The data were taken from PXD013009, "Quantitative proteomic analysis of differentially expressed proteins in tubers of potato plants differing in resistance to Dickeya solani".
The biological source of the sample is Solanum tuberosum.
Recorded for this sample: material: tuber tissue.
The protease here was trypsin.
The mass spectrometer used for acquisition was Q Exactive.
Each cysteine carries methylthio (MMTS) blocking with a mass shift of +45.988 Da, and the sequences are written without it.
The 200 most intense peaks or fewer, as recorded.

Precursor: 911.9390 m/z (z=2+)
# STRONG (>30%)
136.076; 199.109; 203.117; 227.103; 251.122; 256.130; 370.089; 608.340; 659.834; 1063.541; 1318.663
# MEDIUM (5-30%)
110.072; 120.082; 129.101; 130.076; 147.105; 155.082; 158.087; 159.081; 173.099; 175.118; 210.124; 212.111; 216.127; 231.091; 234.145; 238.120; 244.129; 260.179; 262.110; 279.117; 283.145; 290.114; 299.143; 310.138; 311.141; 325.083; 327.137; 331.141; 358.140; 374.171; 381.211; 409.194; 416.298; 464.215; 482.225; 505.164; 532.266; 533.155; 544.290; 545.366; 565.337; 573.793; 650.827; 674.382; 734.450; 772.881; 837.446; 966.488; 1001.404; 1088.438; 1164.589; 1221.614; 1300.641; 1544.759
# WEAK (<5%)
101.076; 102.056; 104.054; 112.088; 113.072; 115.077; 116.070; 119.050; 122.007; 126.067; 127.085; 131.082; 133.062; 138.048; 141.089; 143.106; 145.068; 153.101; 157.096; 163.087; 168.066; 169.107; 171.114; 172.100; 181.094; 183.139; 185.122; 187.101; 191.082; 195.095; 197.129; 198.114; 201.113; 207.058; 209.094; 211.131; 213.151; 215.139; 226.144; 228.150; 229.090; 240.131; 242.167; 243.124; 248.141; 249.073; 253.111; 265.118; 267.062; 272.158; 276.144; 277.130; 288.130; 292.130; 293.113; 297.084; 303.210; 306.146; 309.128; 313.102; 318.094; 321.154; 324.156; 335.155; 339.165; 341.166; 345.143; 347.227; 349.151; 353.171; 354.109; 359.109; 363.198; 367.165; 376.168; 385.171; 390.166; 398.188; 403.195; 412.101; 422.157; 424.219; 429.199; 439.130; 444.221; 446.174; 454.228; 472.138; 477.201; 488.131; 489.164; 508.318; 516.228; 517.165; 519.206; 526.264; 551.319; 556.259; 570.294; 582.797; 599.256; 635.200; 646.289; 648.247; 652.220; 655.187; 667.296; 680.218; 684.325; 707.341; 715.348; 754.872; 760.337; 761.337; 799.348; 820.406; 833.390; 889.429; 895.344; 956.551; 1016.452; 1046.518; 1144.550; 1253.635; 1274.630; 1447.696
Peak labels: 102.056: imm E; 104.054: imm M; 112.088: imm R-NH3; 120.082: imm F; 136.076: imm Y; 175.118: y1; 238.120: int. PGT-H2O; 251.122: a2; 256.130: int. PGT; 279.117: b2; 303.210: y2; 306.146: int. PEP-H2O; 324.156: int. PEP; 358.140: int. MPE; 376.168: b3; 385.171: int. EPGT; 390.166: int. PEY; 416.298: y3; 422.157: int. EYE; 482.225: int. PEPGT; 519.206: int. PEYE; 573.793: y9-H2O++; 582.797: y9++; 648.247: int. PEYEE; 650.827: y11-H2O++; 659.834: y11++; 674.382: y5; 715.348: y12-H2O++; 760.337: b7; 761.337: int. PEYEEL; 772.881: y13++; 837.446: y6; 966.488: y7; 1046.518: y8-NH3; 1063.541: y8; 1164.589: y9; 1221.614: y10; 1300.641: y11-H2O; 1318.663: y11; 1447.696: y12; 1544.759: y13
Peptide matches:
1. FMPEPGTPEYEELKR | confident, 99%
Theoretical neutral mass: 1821.8607 Da
Matched intensity: 41%
Cleavages seen: 12 of 14
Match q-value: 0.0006
Precursor neutral mass: 1821.863 Da
Order not shown by the fragments: F1-M2